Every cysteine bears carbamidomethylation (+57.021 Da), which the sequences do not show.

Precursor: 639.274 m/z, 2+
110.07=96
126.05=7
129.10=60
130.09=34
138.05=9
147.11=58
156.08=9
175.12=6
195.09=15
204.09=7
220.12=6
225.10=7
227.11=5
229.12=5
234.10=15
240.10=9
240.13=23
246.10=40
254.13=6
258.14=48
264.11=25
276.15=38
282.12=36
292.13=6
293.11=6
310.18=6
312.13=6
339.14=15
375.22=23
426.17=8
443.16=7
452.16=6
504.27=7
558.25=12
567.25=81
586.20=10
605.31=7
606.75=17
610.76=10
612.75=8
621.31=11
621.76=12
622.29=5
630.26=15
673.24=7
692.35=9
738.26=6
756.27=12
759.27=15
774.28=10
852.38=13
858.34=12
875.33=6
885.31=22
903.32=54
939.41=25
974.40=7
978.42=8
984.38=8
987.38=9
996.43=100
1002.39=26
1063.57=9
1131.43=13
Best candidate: GSHGSCSTEVEK
Estimated confidence: near certain, 99%
Alternative assignments: -
PTMs: only the fixed ones
Formula: C49H80N16O22S
Calculated mass: 1276.5354 Da
From protein: V-type proton ATPase subunit G 1 (ATP6V1G1, P79251)
Position in protein: 64-75
Species: Bos taurus
Cleavage: one end was not made by the enzyme
Fragment assignments: 996.43 y9, 110.07 imm. H, 567.25 y10++, 129.10 y1-H2O, 147.11 y1, 903.32 b9, 258.14 y2-H2O, 276.15 y2, 282.12 b3, 130.09 y1-NH3, 1002.39 b10, 939.41 y8, 264.11 b3-H2O, 375.22 y3, 885.31 b9-H2O, 339.14 b4, 195.09 internal-HG, 630.26 p-H2O++, 852.38 y7, 1131.43 b11, 558.25 y10-H2O++, 756.27 b8-H2O, 610.76 y11++, 586.20 b6, 774.28 b8, 692.35 y6, 426.17 b5, 978.42 y9-H2O, 984.38 b10-H2O, 225.10 internal-SH, 673.24 b7, 504.27 y4, 443.16 b9-H2O++, 974.40 a10, 605.31 y5, 254.13 a3, 875.33 a9, 452.16 b9++, 229.12 internal-EV

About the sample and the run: Taxonomy: Bos taurus. Conditions of this sample: material: rod outer segment membranes. The peptides come from proteins digested with trypsin. Data were collected with HCD fragmentation on Orbitrap Exploris 480.